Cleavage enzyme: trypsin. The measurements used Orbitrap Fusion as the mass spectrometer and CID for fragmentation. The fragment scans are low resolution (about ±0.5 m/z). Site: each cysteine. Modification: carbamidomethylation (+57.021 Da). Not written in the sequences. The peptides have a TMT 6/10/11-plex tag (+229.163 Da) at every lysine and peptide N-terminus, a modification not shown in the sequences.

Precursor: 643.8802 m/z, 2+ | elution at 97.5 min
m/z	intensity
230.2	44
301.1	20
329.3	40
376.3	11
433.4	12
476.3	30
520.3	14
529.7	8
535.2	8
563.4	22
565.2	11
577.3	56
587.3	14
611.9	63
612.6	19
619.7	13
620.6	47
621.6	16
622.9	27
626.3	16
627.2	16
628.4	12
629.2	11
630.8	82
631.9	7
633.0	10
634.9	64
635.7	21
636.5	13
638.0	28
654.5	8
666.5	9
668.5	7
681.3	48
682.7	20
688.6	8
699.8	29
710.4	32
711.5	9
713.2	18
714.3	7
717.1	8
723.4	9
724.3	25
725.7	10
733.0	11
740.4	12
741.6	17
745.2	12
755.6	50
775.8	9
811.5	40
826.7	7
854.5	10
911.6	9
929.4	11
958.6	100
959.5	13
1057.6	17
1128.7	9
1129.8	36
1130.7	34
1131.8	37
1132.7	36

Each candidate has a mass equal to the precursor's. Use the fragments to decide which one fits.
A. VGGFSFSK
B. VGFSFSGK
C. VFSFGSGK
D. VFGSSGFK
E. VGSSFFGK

C = VFSFGSGK.

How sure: 99%
Ions assigned: 958.6 y7, 634.9 prec-18^2+, 577.3 y4, 811.5 y6, 329.3 b1, 710.4 b4, 476.3 b2, 724.3 y5, 563.4 b3, 520.3 y3, 959.5 y7 isotope, 433.4 y2, 376.3 y1, 854.5 b6, 711.5 b4 isotope, 911.6 b7